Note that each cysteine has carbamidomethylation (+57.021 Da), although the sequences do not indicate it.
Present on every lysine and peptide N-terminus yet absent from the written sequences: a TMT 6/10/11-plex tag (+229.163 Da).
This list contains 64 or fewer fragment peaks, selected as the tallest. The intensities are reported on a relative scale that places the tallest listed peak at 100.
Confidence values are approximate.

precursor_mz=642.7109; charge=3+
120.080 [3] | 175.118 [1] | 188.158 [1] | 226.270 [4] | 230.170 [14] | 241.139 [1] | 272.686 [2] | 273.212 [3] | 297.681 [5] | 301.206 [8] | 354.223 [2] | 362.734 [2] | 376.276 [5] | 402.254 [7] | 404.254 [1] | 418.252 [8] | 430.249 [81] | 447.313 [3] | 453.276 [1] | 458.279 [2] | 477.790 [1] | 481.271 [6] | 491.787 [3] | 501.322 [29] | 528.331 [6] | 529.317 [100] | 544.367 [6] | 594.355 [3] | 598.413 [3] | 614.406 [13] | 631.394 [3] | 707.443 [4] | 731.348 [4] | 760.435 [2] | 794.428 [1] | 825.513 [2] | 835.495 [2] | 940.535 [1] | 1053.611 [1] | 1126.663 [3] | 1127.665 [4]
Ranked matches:
1. NHLLQFALESPAK: 99%
Modified residues: only the fixed ones
Molecular formula: C83[13C]8H146N20[15N]2O23
Calculated monoisotopic mass: 1925.1140 Da
Error: -1.6 ppm
Share of listed intensity explained: 21%
Protein: E3 ubiquitin-protein ligase RAD18 (RAD18, Q9NS91)
Species: Homo sapiens
Observed mass: 1925.111 Da
Peaks accounted for: y1+ 376.276, y2+ 447.313, y3+ 544.367, y3++ 272.686, y4+ 631.394, y5+ 760.435, b2+ 481.271, b2++ 241.139, b3+ 594.355, b3++ 297.681, b4+ 707.443, b4++ 354.223, b5+ 835.495, b5++ 418.252, b6++ 491.787, b7+ 1053.611, a2+ 453.276, Imm-F 120.080, tag ion 230.170

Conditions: organism=Homo sapiens. Sample details: strain: SaOS-2; material: osteosarcoma cells; tmt mix: MST4 overexpression and empty vector control, three replicates each. Cleavage enzyme: trypsin. Instrument: Orbitrap Fusion (fragmentation by HCD).